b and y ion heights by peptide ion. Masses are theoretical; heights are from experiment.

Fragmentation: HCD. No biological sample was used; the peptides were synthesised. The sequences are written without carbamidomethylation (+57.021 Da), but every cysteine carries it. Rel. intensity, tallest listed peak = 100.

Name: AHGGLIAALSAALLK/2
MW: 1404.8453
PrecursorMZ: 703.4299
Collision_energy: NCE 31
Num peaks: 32
147.11 12 y1
209.10 100 b2
260.20 14 y2
266.12 16 b3
323.15 11 b4
373.28 5 y3
402.74 3 b9++
436.23 33 b5
444.32 6 y4
446.26 3 b10++
481.77 5 b11++
515.36 4 y5
517.29 12 b12++
549.31 28 b6
573.84 2 b13++
602.39 11 y6
620.35 11 b7
667.91 37 y14++
691.39 8 b8
715.47 9 y7
786.51 15 y8
804.47 7 b9
857.55 34 y9
891.50 3 b10
962.54 4 b11
970.63 28 y10
1033.58 14 b12
1083.71 4 y11
1140.74 11 y12
1146.66 9 b13
1197.76 65 y13
1259.75 3 b14

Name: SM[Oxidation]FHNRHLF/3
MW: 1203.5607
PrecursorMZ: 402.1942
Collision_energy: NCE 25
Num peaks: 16
166.09 24 y1
235.07 10 b2
279.17 8 y2
343.69 3 y5++
395.18 2 b6++
412.22 37 y6++
416.23 2 y3
463.71 26 b7++
485.75 100 y7++
520.25 10 b8++
559.27 25 y8++
572.33 2 y4
686.37 14 y5
789.35 3 b6
823.43 4 y6
926.40 2 b7

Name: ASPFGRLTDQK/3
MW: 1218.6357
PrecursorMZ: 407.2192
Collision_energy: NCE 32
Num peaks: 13
147.11 56 y1
159.08 64 b2
246.13 5 y4++
275.17 56 y2
390.20 5 y3
409.23 27 y7++
482.76 100 y8++
491.25 5 y4
531.29 61 y9++
574.81 4 y10++
604.33 4 y5
817.45 20 y7
964.52 23 y8

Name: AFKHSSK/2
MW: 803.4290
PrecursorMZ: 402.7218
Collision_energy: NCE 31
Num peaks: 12
147.11 56 y1
219.11 11 b2
234.14 19 y2
293.67 11 y5++
321.18 46 y3
367.20 48 y6++
458.24 100 y4
484.27 5 b4
571.30 5 b5
586.33 83 y5
658.33 7 b6
733.40 21 y6

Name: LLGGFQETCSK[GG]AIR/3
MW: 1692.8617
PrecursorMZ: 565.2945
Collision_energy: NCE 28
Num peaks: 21
175.12 10 y1
227.18 25 b2
284.20 2 b3
288.20 4 y2
359.24 9 y3
424.72 3 y6++
475.25 3 y7++
539.77 1 y8++
601.38 5 y4
603.80 9 y9++
668.32 1 b11++
677.33 14 y10++
688.41 13 y5
705.84 14 y11++
734.35 100 y12++
745.39 2 b7
790.90 28 y13++
848.44 19 y6
949.49 28 y7
1078.53 22 y8
1206.59 5 y9

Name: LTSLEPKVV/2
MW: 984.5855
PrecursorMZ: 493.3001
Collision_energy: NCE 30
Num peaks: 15
118.09 13 y1
215.14 57 b2
217.15 8 y2
302.17 7 b3
345.25 5 y3
386.23 4 y7++
436.76 7 y8++
442.30 99 y4
544.30 5 b5
571.34 20 y5
684.43 15 y6
769.45 3 b7
771.46 100 y7
868.51 7 b8
872.51 32 y8

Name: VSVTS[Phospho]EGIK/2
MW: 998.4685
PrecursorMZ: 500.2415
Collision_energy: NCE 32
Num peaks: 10
147.11 100 y1
187.11 80 b2
260.20 14 y2
317.22 22 y3
407.19 5 y7++
446.26 23 y4
613.26 14 y5
714.31 26 y6
813.38 34 y7
900.41 71 y8

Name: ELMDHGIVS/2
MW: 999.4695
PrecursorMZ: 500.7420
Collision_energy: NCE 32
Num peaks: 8
106.05 70 y1
205.12 53 y2
243.13 21 b2
627.31 5 y6
683.28 84 b6
758.35 21 y7
796.37 100 b7
895.43 18 b8

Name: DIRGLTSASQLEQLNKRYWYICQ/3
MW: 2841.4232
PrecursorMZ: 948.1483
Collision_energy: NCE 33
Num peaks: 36
147.08 44 y1
229.12 5 b2
307.11 100 y2
372.21 3 b7++
385.22 8 b3
407.72 9 b8++
420.19 8 y3
442.24 10 b4
451.24 9 b9++
515.27 8 b10++
555.32 5 b5
571.81 10 b11++
583.25 4 y4
608.80 2 y8++
636.33 5 b12++
656.37 7 b6
665.82 1 y9++
700.36 3 b13++
722.36 2 y10++
743.40 8 b7
756.90 2 b14++
814.44 19 b8
850.91 1 y12++
901.47 11 b9
907.46 1 y13++
956.02 8 b17++
1029.53 24 b10
1037.56 5 b18++
1088.50 5 y7
1130.60 10 b19++
1142.62 6 b11
1212.13 18 b20++
1216.59 3 y8
1268.67 11 b21++
1271.66 7 b12
1330.64 5 y9

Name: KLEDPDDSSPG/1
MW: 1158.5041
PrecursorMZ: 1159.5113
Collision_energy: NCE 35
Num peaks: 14
173.09 20 y2
242.19 7 b2
260.12 8 y3
371.23 20 b3
486.26 100 b4
583.31 4 b5
674.26 71 y7
698.34 30 b6
789.29 6 y8
813.36 43 b7
900.39 22 b8
987.43 43 b9
1031.42 1 y10
1084.48 3 b10

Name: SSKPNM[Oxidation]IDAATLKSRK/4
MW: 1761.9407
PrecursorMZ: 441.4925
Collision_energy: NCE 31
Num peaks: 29
147.11 19 y1
175.07 14 b2
257.63 2 b5++
259.67 4 y4++
303.17 2 b3
303.21 2 y2
316.22 3 y5++
331.15 15 b6++
366.74 13 y6++
390.25 23 y3
402.26 12 y7++
417.24 7 y11+++
437.78 36 y8++
487.60 32 y13+++
495.29 100 y9++
514.26 18 b5
518.34 28 y4
530.30 29 y14+++
551.83 48 y10++
559.31 21 y15+++
625.35 5 y11++
631.42 18 y5
661.30 13 b6
682.37 5 y12++
730.90 31 y13++
732.47 14 y6
803.51 8 y7
874.55 5 y8
989.57 5 y9

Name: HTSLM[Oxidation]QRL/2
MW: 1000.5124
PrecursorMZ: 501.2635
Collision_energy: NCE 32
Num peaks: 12
132.10 7 y1
239.11 97 b2
288.20 3 y2
326.15 5 b3
382.21 3 y6++
416.26 8 y3
435.72 42 b7++
439.23 3 b4
563.30 12 y4
676.38 8 y5
763.41 100 y6
864.46 97 y7

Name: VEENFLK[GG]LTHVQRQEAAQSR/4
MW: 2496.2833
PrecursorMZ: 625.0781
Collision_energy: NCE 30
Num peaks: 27
175.12 7 y1
229.12 58 b2
358.16 6 b3
437.23 7 y11+++
470.91 4 y12+++
473.25 3 y8++
508.61 8 y13+++
518.28 3 b12+++
532.28 9 y5
537.28 18 y9++
586.81 24 y10++
589.32 31 y14+++
627.01 49 y15+++
655.34 29 y11++
661.33 5 y6
676.04 48 y16+++
705.86 51 y12++
714.05 52 y17+++
746.05 8 b18+++
757.06 100 y18+++
762.41 72 y13++
789.38 4 y7
800.08 55 y19+++
883.47 51 y14++
940.02 28 y15++
1013.55 11 y16++
1070.57 5 y17++

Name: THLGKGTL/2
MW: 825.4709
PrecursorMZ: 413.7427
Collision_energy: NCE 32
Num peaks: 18
132.10 15 y1
233.15 8 y2
238.15 4 y5++
239.11 100 b2
269.16 2 b5++
290.17 3 y3
297.67 8 b6++
348.20 6 b7++
352.20 24 b3
363.22 45 y7++
409.22 3 b4
418.27 12 y4
475.29 38 y5
537.31 4 b5
588.37 43 y6
594.34 8 b6
695.38 4 b7
725.43 2 y7